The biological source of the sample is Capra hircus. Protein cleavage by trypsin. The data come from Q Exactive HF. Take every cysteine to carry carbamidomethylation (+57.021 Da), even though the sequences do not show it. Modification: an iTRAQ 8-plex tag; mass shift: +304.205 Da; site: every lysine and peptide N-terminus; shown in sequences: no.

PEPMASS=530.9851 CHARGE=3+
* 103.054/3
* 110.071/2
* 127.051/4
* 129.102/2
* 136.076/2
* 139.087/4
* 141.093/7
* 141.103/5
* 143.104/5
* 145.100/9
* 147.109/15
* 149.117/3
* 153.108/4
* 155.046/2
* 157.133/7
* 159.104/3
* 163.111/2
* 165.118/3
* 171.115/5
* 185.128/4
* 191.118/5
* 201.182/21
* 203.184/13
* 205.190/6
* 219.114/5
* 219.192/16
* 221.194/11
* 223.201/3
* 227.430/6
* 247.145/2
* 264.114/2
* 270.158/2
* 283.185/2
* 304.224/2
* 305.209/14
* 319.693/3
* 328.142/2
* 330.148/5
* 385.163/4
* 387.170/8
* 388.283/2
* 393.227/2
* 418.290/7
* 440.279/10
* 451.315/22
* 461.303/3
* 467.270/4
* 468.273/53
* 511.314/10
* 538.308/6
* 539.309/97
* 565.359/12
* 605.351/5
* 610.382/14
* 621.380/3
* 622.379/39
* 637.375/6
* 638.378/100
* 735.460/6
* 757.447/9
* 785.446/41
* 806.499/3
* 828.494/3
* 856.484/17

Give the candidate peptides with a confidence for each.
{"YAVFALGNK": "near certain"}

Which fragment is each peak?
136.076 (immonium Y), 157.133 (int AL-CO), 185.128 (int AL), 191.118 (int FA-CO), 219.114 (int FA), 247.145 (int VF), 283.185 (y2++), 305.209 (intact tag), 440.279 (a1), 451.315 (y1), 468.273 (b1), 511.314 (a2), 539.309 (b2), 565.359 (y2), 605.351 (y3-NH3), 610.382 (a3), 622.379 (y3), 638.378 (b3), 735.460 (y4), 757.447 (a4), 785.446 (b4), 806.499 (y5), 856.484 (b5)

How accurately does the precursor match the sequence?
Calculated m/z 530.9870 implies an error of -3.5 ppm.

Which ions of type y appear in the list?
y1, y2, y3, y4 and y5.

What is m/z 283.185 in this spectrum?
That peak, m/z 283.185, is y2++: the last 2 residues (NK), charge 2+.